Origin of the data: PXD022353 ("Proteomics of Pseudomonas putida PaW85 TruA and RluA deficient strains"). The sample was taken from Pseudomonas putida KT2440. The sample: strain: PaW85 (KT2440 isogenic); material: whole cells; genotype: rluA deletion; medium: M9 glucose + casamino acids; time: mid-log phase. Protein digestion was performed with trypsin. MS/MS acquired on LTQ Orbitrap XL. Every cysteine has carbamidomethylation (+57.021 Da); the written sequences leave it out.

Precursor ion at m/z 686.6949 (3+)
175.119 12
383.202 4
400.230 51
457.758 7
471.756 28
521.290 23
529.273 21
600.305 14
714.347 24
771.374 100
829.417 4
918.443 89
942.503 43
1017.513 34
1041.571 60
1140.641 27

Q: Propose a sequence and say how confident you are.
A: KHYELTGLVVFGNAEPQR
Confidence: confident
Lower-ranked matches: none in contention

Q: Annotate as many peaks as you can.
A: 175.119 = y1, 383.202 = y3-NH3, 400.230 = y3, 471.756 = b8++, 521.290 = b9++, 529.273 = y4, 600.305 = y5, 714.347 = y6, 771.374 = y7, 829.417 = b7, 918.443 = y8, 942.503 = b8, 1017.513 = y9, 1041.571 = b9, 1140.641 = b10

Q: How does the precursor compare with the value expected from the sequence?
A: Error -3.2 ppm vs. calculated m/z 686.6971.